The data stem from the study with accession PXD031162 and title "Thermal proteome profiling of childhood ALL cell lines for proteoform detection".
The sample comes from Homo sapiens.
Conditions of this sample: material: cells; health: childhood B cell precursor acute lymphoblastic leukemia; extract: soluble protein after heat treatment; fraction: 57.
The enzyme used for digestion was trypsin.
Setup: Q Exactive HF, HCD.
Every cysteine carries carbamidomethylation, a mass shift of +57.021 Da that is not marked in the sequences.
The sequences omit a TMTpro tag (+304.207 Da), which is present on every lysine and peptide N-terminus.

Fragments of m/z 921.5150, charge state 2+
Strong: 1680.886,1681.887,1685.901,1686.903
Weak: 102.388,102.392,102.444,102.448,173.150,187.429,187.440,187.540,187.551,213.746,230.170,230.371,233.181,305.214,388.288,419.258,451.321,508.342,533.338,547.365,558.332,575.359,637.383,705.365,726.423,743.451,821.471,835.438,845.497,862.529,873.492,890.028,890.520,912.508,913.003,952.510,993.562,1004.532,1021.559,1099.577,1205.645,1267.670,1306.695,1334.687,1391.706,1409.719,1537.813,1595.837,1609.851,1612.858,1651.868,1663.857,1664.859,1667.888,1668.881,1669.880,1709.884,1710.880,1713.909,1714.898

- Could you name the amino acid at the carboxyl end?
  Lysine (K).

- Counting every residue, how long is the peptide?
  11 amino acid residues.

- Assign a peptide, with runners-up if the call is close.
  NRPAFMPSEGK
Conf.: 99%
Alternative assignments: -

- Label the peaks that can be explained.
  {"intact tag": 305.214, "b1": 419.258, "y1": 451.321, "y2": 508.342, "a2": 547.365, "b2-NH3": 558.332, "b2": 575.359, "y3": 637.383, "b4-NH3": 726.423, "b4": 743.451, "y5": 821.471, "a5": 862.529, "b5-NH3": 873.492, "b5": 890.520, "p-H2O²⁺": 912.508, "p-NH3²⁺": 913.003, "y6": 952.510, "a6": 993.562, "b6-NH3": 1004.532, "b6": 1021.559, "y7": 1099.577, "b8": 1205.645, "y9": 1267.670, "a9": 1306.695, "b9": 1334.687, "b10": 1391.706}